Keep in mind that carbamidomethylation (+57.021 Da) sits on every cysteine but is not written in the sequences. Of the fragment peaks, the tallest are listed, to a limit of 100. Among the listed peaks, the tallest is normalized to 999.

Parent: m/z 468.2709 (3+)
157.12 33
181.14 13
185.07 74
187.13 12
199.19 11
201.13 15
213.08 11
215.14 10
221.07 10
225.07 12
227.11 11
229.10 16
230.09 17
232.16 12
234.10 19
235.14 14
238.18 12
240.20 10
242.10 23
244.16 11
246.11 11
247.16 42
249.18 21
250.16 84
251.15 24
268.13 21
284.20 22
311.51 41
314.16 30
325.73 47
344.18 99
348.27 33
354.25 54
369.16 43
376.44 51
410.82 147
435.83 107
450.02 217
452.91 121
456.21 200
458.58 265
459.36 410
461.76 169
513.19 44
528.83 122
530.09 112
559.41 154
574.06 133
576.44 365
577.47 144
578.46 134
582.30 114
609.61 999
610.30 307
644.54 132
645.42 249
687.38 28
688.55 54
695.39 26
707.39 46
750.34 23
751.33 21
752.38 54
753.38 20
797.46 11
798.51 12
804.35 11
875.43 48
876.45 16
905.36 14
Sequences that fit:
- LAALNVTEK[Label:2H(4)]DYR[Label:13C(6)], 98%
Modifications: a SILAC label on K9 and a heavy SILAC label on R12
Calculated mass: 1401.7861 Da
Bond coverage: 6 of 11
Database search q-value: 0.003
Protein match: Small subunit processome component 20 homolog (UTP20, O75691)
Position in protein: 1504-1515
Residues the ladder does not order: A3-L4, N5-V6, T7-K9, Y11-R12
Ions assigned: 157.12: a2, 185.07: b2, 344.18: y2, 369.16: b4, 459.36: y3, 530.09: b10^2, 582.30: b6, 609.61: y10^2, 645.42: y11^2

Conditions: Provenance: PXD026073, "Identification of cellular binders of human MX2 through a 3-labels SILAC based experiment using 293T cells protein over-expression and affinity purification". Sample organism: Homo sapiens. The study searches for cellular proteins that bind the interferon-induced antiviral protein MX2 in human 293T cells. Tagged MX2, MX1, the MX2 R11-13A mutant, GFP or GFP fused to the MX2 amino-terminal domain, or empty vector were over-expressed in cells labelled by 3-plex SILAC, affinity purified, pooled and compared by binding protein ratios. Recorded for this sample: strain: 293T; material: cell lysate; extract: streptavidin affinity purification. Protease for the digest: trypsin. Mass spectrometer: LTQ Orbitrap Velos. The fragment scans are low resolution (about ±0.5 m/z).